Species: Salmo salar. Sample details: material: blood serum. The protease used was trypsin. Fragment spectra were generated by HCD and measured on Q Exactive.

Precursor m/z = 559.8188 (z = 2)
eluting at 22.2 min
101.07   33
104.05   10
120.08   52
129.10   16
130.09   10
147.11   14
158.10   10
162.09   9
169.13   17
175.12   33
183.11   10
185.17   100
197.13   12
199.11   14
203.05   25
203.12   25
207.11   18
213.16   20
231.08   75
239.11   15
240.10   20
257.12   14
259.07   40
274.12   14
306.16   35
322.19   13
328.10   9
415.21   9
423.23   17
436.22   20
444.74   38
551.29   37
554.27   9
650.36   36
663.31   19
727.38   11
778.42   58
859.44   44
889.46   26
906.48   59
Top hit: VIQQVQTFR
ID confidence: secure
Mods: none
Theoretical neutral mass: 1117.6244 Da
Intensity explained: 51%
Measured neutral mass: 1117.623 Da
Residues whose order the peaks leave open: V1-I2
Marked peaks:
185.17 → a2
906.48 → y7
778.42 → y6
120.08 → immonium F
444.74 → y7-H2O++
551.29 → y4
650.36 → y5
175.12 → y1
101.07 → immonium Q
889.46 → y7-NH3
213.16 → b2
423.23 → y3
257.12 → internal-QQ
322.19 → y2